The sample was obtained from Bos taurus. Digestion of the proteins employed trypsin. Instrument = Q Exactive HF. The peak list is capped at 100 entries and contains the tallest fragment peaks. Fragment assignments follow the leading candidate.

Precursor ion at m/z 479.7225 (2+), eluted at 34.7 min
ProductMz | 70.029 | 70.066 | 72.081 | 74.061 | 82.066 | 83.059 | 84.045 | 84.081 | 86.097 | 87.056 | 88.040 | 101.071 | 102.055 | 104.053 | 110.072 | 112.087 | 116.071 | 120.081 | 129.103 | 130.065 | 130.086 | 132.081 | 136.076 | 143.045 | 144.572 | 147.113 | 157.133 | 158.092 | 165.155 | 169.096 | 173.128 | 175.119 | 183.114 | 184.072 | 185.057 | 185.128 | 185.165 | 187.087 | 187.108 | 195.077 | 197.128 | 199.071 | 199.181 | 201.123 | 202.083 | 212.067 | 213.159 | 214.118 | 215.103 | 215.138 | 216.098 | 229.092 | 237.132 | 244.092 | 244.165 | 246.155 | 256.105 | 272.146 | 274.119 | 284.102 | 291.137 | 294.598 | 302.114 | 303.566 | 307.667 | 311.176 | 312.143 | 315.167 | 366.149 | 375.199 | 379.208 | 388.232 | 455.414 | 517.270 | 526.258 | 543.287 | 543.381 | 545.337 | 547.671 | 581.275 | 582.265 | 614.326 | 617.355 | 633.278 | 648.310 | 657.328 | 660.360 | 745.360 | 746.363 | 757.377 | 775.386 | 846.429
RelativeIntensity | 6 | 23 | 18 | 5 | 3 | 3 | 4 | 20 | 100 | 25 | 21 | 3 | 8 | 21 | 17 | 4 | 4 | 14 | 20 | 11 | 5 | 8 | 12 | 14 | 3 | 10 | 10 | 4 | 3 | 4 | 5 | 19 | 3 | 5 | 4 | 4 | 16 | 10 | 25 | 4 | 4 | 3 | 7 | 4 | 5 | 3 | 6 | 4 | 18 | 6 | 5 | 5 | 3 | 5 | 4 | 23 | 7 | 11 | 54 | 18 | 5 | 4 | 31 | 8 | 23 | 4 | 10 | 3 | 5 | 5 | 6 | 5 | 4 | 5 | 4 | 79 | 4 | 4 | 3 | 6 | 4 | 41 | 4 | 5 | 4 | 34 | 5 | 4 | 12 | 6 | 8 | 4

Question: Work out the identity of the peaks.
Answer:
543.287 y5
274.119 a2
657.328 y6
302.114 b2
87.056 immonium N
246.155 y2
70.066 immonium P
88.040 a1
175.119 y1
284.102 b2-H2O
272.146 y5 2+
102.055 immonium E
375.199 y3
84.045 immonium E-H2O
526.258 y5-NH3
112.087 immonium R-NH3
158.092 y1-NH3

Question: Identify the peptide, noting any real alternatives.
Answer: DWNPAEAR
Posterior probability: 95%
Likely co-fragmented peptide: DVMPEVNR (2+), giving b2 215.103, y3 388.232, y4 517.270, y5 614.326, y6 745.360